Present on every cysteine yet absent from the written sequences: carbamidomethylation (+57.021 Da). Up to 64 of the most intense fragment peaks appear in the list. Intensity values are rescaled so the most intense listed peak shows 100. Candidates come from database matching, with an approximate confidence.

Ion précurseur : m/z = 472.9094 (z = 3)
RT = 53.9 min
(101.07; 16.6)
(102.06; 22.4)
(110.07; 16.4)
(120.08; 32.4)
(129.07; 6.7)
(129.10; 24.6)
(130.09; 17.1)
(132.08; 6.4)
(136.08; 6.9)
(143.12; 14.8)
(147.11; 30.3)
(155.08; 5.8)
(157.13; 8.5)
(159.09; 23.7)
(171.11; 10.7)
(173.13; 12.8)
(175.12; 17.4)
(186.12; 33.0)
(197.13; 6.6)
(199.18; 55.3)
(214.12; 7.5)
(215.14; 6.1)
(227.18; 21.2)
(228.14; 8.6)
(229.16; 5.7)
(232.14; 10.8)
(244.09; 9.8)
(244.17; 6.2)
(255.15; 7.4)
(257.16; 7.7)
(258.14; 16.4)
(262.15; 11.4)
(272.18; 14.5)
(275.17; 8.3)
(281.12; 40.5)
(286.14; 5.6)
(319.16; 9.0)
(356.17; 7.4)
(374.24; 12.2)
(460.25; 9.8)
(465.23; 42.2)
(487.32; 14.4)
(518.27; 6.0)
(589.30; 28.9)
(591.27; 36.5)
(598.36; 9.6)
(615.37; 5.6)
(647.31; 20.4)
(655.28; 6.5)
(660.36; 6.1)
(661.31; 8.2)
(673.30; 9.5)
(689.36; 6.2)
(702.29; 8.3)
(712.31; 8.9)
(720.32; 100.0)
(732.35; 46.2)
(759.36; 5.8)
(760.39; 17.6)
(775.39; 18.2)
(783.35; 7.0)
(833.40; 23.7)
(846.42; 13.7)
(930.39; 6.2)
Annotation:
imm Q: 101.07
imm E: 102.06
imm H: 110.07
imm F: 120.08
y1-H2O: 129.10
y1-NH3: 130.09
y1: 147.11
y4++: 244.17
y2-H2O: 257.16
y2-NH3: 258.14
y2: 275.17
b3: 356.17
y3: 374.24
y4: 487.32
y5-NH3: 598.36
b6-H2O: 655.28
b6: 673.30
b8: 930.39
Top hit: FAHTSEEQLVQK
Reliability: 0.99
Competing matches: none
Molecular formula: C62H97N17O21; Theoretical neutral mass: 1415.7045 Da; Mass error: +1.3 ppm; Share of listed intensity explained: 25%; Bonds covered: 6 of 11; Protein's organism: Gallus gallus; Residues the ladder does not order: F1-H3, T4-E6, E7-Q8

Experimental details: Cleaved with trypsin. The mass spectrometer used was Q Exactive, with HCD as the fragmentation method.